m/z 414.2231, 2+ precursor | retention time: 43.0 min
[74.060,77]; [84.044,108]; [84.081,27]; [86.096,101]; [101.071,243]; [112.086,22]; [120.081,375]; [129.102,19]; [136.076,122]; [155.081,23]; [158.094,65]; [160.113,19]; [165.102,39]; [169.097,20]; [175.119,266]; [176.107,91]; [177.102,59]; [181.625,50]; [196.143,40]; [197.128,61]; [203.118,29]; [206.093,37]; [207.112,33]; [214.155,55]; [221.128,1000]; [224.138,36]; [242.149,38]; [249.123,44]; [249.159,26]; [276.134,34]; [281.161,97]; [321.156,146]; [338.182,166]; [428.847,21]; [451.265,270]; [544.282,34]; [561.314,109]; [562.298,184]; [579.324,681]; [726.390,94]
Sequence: TFAGLYR
Est. probability: 98%
Competing matches: none found
Modifications: none | Theoretical neutral mass: 826.4337 Da | Share of listed intensity explained: 74% | Cleavages seen: 5 of 6 | Observed mass: 826.432 Da | Cleavage: one end was not made by the enzyme
Fragment matches: 74.060 a1; 86.096 imm. L/I; 112.086 imm. R-NH3; 120.081 imm. F; 136.076 imm. Y; 158.094 y1-NH3; 175.119 y1; 221.128 a2; 242.149 int AGL; 249.123 b2; 276.134 int FAG; 321.156 y2-NH3; 338.182 y2; 451.265 y3; 562.298 y5-NH3; 579.324 y5; 726.390 y6

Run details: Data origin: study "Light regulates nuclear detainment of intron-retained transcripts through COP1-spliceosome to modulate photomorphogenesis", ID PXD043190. Sample: Arabidopsis thaliana. Sample details: genotype: DCS2 overexpression (YFP tag); treatment: immunoprecipitation bait DCS2 (YFP tag). Enzyme: trypsin. Fragmentation: HCD; instrument: Orbitrap Fusion.